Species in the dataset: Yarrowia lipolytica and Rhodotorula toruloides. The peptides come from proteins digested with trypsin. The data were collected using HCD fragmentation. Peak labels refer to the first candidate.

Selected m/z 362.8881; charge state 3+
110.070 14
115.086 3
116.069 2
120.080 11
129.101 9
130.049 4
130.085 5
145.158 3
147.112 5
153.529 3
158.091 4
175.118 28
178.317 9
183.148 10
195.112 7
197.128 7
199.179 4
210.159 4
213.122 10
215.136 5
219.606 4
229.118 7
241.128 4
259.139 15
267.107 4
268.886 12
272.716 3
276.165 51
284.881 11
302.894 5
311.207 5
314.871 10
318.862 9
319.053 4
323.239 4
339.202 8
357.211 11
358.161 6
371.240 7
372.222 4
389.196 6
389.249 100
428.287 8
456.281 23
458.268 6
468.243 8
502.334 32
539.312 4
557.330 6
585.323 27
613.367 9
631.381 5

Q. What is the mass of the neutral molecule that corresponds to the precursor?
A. Evaluating 3 × (m/z − 1.00728) gives 1085.642 Da.

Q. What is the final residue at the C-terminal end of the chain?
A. R, arginine.

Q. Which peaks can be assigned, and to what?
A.
- y1 +R, 175.118
- y2 +T, 276.165
- y3 +L, 389.249
- y4 +I, 502.334
- y5 +E, 631.381
- b3 +KVE, 357.211
- b4 +V, 456.281
- b5 +E, 585.323
- y1-NH3, 158.091
- y2-NH3, 259.139
- y3-H2O, 371.240
- y3-NH3, 372.222
- y5-H2O, 613.367
- b2-H2O, 210.159
- b3-H2O, 339.202
- a4, 428.287
- a5, 557.330
- int LT-H2O, 197.128
- int LT, 215.136
- int VE, 229.118
- int EVE, 358.161

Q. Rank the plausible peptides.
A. {"KVEVEILTR": "very high"}

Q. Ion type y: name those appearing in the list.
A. y1, y2, y3, y4 and y5.